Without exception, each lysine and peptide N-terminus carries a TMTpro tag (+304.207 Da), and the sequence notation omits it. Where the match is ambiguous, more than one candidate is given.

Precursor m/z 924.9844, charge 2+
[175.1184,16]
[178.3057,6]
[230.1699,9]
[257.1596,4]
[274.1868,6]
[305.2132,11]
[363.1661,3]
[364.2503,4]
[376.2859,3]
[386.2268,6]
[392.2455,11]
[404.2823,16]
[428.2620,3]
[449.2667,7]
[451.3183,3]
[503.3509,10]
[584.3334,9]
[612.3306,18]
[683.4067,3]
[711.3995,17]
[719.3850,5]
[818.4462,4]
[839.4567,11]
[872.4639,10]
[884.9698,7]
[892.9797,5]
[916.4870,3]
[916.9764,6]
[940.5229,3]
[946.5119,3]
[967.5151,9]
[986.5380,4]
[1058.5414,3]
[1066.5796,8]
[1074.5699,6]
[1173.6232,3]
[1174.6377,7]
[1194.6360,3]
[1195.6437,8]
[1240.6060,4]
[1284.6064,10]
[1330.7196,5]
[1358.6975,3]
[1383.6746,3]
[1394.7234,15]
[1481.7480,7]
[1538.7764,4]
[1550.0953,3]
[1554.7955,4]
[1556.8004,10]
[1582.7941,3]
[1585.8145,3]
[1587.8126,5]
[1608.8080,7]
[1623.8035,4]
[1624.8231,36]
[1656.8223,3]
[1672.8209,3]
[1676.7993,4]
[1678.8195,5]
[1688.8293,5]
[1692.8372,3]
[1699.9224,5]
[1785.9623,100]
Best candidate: SGYVQQVQYAM[Oxidation]VR
Chance of being right: 99%
Modifications: oxidation on M11
Mass error: +1.0 ppm
Intensity explained: 33%
Taxon: Mus musculus
Peptide ends: one end was not made by the enzyme
Order taken from the database: Y9-M11
Peak labels:
[175.1184,16] "y1"
[178.3057,6] "unknown"
[230.1699,9] "unknown"
[257.1596,4] "y2-NH3"
[274.1868,6] "y2"
[305.2132,11] "whole tag"
[363.1661,3] "int(QYA)"
[364.2503,4] "a1"
[376.2859,3] "unknown"
[386.2268,6] "unknown"
[392.2455,11] "b1"
[404.2823,16] "unknown"
[428.2620,3] "y4-CH4SO"
[449.2667,7] "b2"
[451.3183,3] "unknown"
[503.3509,10] "unknown"
[584.3334,9] "a3"
[612.3306,18] "b3"
[683.4067,3] "a4"
[711.3995,17] "b4"
[719.3850,5] "y6-CH4SO"
[818.4462,4] "y7-CH4SO"
[839.4567,11] "b5"
[872.4639,10] "unknown"
[884.9698,7] "unknown"
[892.9797,5] "p-CH4SO 2+"
[916.4870,3] "unknown"
[916.9764,6] "unknown"
[940.5229,3] "unknown"
[946.5119,3] "y8-CH4SO"
[967.5151,9] "b6"
[986.5380,4] "unknown"
[1058.5414,3] "unknown"
[1066.5796,8] "b7"
[1074.5699,6] "y9-CH4SO"
[1173.6232,3] "unknown"
[1174.6377,7] "unknown"
[1194.6360,3] "b8"
[1195.6437,8] "unknown"
[1240.6060,4] "unknown"
[1284.6064,10] "unknown"
[1330.7196,5] "unknown"
[1358.6975,3] "unknown"
[1383.6746,3] "y11-NH3"
[1394.7234,15] "unknown"
[1481.7480,7] "unknown"
[1538.7764,4] "unknown"
[1550.0953,3] "unknown"
[1554.7955,4] "unknown"
[1556.8004,10] "unknown"
[1582.7941,3] "unknown"
[1585.8145,3] "unknown"
[1587.8126,5] "unknown"
[1608.8080,7] "unknown"
[1623.8035,4] "unknown"
[1624.8231,36] "unknown"
[1656.8223,3] "b12-H2O"
[1672.8209,3] "unknown"
[1676.7993,4] "unknown"
[1678.8195,5] "unknown"
[1688.8293,5] "unknown"
[1692.8372,3] "unknown"
[1699.9224,5] "unknown"
[1785.9623,100] "unknown"

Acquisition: Source species: Mus musculus. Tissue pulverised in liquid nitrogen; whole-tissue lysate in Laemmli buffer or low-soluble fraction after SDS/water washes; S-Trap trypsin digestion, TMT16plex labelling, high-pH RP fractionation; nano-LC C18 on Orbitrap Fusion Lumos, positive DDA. Recorded for this sample: strain: C57BL/6J; genotype: wild type; mixed in run: ages 6, 15, 24 and 30 months. Digestion of the proteins employed trypsin. Instrument for these spectra: Orbitrap Fusion Lumos.